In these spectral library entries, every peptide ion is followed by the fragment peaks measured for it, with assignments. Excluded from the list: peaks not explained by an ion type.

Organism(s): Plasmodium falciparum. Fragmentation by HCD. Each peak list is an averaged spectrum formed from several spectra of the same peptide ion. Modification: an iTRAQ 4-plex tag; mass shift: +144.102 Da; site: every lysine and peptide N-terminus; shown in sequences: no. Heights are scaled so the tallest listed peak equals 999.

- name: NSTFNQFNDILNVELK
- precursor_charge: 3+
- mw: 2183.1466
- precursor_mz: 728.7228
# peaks
[291.216, 999] y1
[404.300, 789] y2
[836.405, 666] b6
[533.344, 601] y3
[746.456, 512] y5
[708.346, 441] b5
[859.541, 435] y6
[594.303, 338] b4
[1212.544, 338] b9
[632.413, 334] y4
[447.234, 309] b3
[515.333, 300] y3-H2O
[228.135, 207] internal LN
[377.146, 187] internal FND
[145.108, 178] tag ion
[429.224, 178] b3-H2O
[262.119, 164] internal FN
[201.124, 160] internal DI-CO
[343.162, 158] internal NDI
[230.078, 138] internal ND
[983.475, 129] b7
[576.290, 126] b4-H2O
[186.124, 124] internal NV-CO
[214.119, 115] internal NV
[229.119, 108] internal DI
[259.153, 107] b1
[566.308, 87] a4
[1195.519, 86] b9-NH3
[243.110, 84] internal NQ
[808.409, 76] a6
[842.513, 74] y6-NH3
[819.379, 71] b6-NH3
[346.185, 71] b2
[327.204, 61] internal LNV
[200.140, 55] internal LN-CO
[456.247, 54] internal NDIL
[202.083, 51] internal ND-CO
//
Conf.: 99%

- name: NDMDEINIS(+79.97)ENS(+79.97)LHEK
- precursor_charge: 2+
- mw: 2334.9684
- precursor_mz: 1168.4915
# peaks
[291.216, 999] y1
[749.293, 596] b5
[620.246, 479] b4
[110.072, 424] immonium H
[145.109, 398] tag ion
[374.181, 333] b2
[420.259, 306] y2
[557.316, 286] y3
[862.377, 246] b6
[402.246, 246] y2-H2O
[976.416, 240] b7
[102.055, 208] immonium E
[259.153, 147] b1
[274.187, 103] y1-NH3
//
Conf.: 99%

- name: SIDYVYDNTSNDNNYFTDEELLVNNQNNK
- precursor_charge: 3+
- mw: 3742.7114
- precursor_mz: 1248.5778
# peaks
[291.216, 999] y1
[623.319, 962] b4
[722.388, 956] b5
[460.254, 934] b3
[875.447, 853] y6
[136.076, 678] immonium Y
[974.519, 493] y7
[230.078, 392] internal DN
[405.259, 384] y2
[229.094, 379] internal NN
[761.405, 360] y5
[519.302, 345] y3
[1087.608, 344] y8
[1000.477, 334] b7
[885.449, 306] b6
[145.109, 288] tag ion
[245.078, 265] internal DE
[217.083, 207] internal TD
[858.424, 200] y6-NH3
[957.487, 169] y7-NH3
[595.324, 159] a4
[216.099, 157] internal NT
[259.093, 132] internal EE
[184.072, 126] internal SN-H2O
[229.119, 117] internal ID
[201.124, 116] internal ID-CO
[202.083, 114] internal SN
[344.122, 107] internal NDN
[243.135, 105] internal EL
[345.228, 100] b2
[346.126, 99] internal TDE
[374.120, 96] internal DEE
[102.055, 94] immonium E
[630.334, 91] y4-NH3
[426.200, 90] internal YVY
[232.142, 87] b1
[199.072, 86] internal TD-H2O
//
Conf.: 99%

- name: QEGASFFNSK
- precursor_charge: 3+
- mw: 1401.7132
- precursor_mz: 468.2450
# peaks
[291.217, 999] y1
[492.295, 838] y3
[378.250, 824] y2
[599.296, 760] b5-H2O
[530.274, 537] b4
[145.109, 481] tag ion
[475.267, 481] y3-NH3
[617.306, 471] b5
[273.170, 341] b1
[459.236, 296] b3
[402.214, 195] b2
[502.279, 181] a4
[746.365, 168] b6-H2O
[639.364, 160] y4
[622.337, 143] y4-NH3
[360.239, 131] y2-H2O
[474.286, 130] y3-H2O
[589.312, 118] a5
[736.381, 104] a6
[764.376, 78] b6
[262.121, 72] internal FN
[245.175, 68] a1
[102.055, 47] immonium E
[374.219, 38] a2
//
Conf.: 99%

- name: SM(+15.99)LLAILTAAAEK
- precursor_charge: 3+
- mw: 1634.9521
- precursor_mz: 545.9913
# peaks
[676.384, 999] b5
[291.216, 960] y1
[491.296, 605] y3
[562.334, 584] y4
[420.259, 494] y2
[789.469, 403] b6
[605.347, 370] b4
[633.371, 270] y5
[197.129, 243] internal LT-H2O
[402.248, 225] y2-H2O
[734.419, 215] y6
[492.262, 214] b3
[145.109, 154] tag ion
[173.092, 134] internal TA
[145.098, 111] internal TA-CO
[102.055, 92] immonium E
[612.386, 90] b5-CH4SO
[215.140, 88] internal LT
[379.177, 84] b2
[143.082, 73] internal AA
[244.130, 66] internal TAA
[464.266, 64] a3
[199.181, 60] internal LL-CO
[541.349, 53] b4-CH4SO
[577.351, 51] a4
[157.134, 40] internal LA-CO
[227.176, 38] internal LL
[847.504, 38] y7
[185.129, 37] internal LA
[761.474, 35] a6
[902.553, 33] b7
[428.266, 33] b3-CH4SO
[187.145, 32] internal LT-CO
[155.082, 31] internal TA-H2O
//
Conf.: 99%